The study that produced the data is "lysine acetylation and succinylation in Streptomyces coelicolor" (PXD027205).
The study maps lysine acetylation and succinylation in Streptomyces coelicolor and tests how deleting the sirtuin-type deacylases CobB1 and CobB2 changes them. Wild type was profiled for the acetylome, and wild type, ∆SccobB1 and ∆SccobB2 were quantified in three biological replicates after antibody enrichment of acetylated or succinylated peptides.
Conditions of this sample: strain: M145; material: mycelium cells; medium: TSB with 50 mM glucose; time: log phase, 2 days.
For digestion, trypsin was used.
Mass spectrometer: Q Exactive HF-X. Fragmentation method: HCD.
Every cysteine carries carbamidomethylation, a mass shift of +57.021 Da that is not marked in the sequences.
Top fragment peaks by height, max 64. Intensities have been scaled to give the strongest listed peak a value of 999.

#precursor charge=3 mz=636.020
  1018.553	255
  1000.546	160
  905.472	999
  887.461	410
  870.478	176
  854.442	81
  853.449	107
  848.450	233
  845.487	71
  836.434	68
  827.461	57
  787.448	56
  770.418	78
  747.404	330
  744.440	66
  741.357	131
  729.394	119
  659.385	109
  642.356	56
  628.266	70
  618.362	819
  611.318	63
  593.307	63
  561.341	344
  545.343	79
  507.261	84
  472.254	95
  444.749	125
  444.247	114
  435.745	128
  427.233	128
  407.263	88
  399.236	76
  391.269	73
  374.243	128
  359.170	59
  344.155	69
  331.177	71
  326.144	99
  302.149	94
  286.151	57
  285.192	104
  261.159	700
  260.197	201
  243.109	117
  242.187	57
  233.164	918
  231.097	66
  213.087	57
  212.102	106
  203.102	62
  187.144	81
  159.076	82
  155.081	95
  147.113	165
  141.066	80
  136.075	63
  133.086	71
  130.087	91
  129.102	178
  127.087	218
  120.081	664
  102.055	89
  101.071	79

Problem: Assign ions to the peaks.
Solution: 101.071 immonium Q, 102.055 immonium E, 120.081 immonium F, 127.087 int(GP-CO), 129.102 y1-H2O, 130.087 y1-NH3, 141.066 int(GT-H2O), 147.113 y1, 155.081 int(GP), 159.076 int(GT), 203.102 int(TE-CO), 212.102 int(GPG), 213.087 int(TE-H2O), 231.097 int(TE), 233.164 a2, 242.187 y2-H2O, 243.109 int(NQ), 260.197 y2, 261.159 b2, 285.192 int(LK[Carbamyl]), 286.151 int(K[Carbamyl]N), 302.149 int(PGF), 326.144 int(NQT-H2O), 344.155 int(NQT), 359.170 int(GPGF), 374.243 b3, 399.236 int(LK[Carbamyl]N), 407.263 y3, 435.745 b7-H2O++, 444.749 b7++, 545.343 b4, 561.341 y5, 618.362 y6, 642.356 b5-NH3, 659.385 b5, 729.394 y7-H2O, 747.404 y7, 770.418 b6-NH3, 787.448 b6, 848.450 y8, 870.478 b7-H2O, 887.461 y9-H2O, 905.472 y9, 1000.546 y10-H2O, 1018.553 y10

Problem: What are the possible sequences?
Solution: LFLK[Carbamyl]NQTLGTEGPGFLK, 0.90

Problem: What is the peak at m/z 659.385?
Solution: Assignment for m/z 659.385: b5, i.e. the first 5 residues (LFLKN), charge 1+.

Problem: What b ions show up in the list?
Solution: b2, b3, b4, b5, b6 and b7.

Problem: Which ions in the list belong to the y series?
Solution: y1, y2, y3, y5, y6, y7, y8, y9 and y10.